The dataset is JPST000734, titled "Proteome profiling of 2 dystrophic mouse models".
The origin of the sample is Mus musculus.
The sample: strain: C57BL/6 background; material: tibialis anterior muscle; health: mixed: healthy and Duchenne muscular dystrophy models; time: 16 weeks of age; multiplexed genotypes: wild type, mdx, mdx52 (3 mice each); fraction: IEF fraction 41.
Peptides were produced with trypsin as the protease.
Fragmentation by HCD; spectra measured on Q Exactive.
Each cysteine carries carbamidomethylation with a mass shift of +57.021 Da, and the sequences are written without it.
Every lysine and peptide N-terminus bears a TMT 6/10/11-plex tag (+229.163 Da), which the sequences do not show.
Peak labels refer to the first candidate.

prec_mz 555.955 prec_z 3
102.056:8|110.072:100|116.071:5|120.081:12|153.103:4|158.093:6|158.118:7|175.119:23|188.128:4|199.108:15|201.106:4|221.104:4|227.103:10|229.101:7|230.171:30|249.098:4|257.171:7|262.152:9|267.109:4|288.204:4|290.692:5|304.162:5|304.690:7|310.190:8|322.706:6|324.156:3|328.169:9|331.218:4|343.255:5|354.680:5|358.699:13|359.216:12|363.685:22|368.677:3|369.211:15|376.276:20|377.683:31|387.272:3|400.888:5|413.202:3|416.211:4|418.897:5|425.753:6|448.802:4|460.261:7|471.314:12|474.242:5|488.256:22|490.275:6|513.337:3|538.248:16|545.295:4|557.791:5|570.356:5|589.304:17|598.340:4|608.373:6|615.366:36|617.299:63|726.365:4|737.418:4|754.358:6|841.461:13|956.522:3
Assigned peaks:
- 175.12: y1
- 288.20: y2
- 387.27: y3
- 615.37: y5
- 841.46: y7
- 359.22: b1
- 488.26: b2
- 617.30: b3
- 754.36: b4
- 377.68: b4++
- 413.20: b5++
- 158.09: y1-NH3
- 598.34: y5-NH3
- 368.68: b4-H2O++
- 331.22: a1
- 460.26: a2
- 589.30: a3
- 726.37: a4
- 199.11: int. PE-CO
- 201.11: int. PM-CO
- 227.10: int. PE
- 229.10: int. PM
- 249.10: int. EH-H2O
- 267.11: int. EH
- 324.16: int. PEP
- 328.17: int. PMV
- 102.06: immonium E
- 110.07: immonium H
- 230.17: whole tag
Rank 1: EEEHAPEPMVLR
Posterior probability: 0.99
Alternative assignments: none
Modified residues: only the fixed ones
Molecular formula: C69[13C]4H117N18[15N]O23S
Monoisotopic mass: 1664.8395 Da
Explained intensity: 64%
Backbone bonds with an ion: 9 of 11
From protein: Cardiomyopathy-associated protein 5 (Cmya5, Q70KF4)
Species: Mus musculus
Residues whose order the peaks leave open: P6-E7, P8-M9